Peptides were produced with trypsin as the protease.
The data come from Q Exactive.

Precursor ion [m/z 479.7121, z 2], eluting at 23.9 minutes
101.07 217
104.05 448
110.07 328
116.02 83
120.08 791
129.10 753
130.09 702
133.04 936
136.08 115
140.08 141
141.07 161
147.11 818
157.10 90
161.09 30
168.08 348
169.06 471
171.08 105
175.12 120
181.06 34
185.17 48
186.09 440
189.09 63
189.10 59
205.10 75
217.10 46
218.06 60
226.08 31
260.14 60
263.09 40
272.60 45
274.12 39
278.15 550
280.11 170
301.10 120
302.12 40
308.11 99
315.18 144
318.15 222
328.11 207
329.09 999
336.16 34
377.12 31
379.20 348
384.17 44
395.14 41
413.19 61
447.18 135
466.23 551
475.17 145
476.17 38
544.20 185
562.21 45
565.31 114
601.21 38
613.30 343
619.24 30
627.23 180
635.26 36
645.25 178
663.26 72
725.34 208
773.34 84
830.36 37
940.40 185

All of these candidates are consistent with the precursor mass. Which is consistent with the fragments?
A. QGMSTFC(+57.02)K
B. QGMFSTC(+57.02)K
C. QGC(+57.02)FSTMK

Candidate C.

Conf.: firm
Identified fragments:
104.05 → imm. M
120.08 → imm. F
129.10 → y_1-H2O
130.09 → y_1-NH3
133.04 → imm. C(cam)
147.11 → y_1
161.09 → int. ST-CO
168.08 → b_2-H2O
169.06 → b_2-NH3
171.08 → int. ST-H2O
186.09 → b_2
189.09 → int. ST
218.06 → int. GC(+57.02)
260.14 → y_2-H2O
278.15 → y_2
280.11 → int. C(+57.02)F-CO
308.11 → int. C(+57.02)F
318.15 → int. FST-H2O
328.11 → b_3-H2O
329.09 → b_3-NH3
336.16 → int. FST
379.20 → y_3
395.14 → int. C(+57.02)FS
466.23 → y_4
475.17 → b_4-H2O
562.21 → b_5-H2O
613.30 → y_5
663.26 → b_6-H2O
773.34 → y_6
830.36 → y_7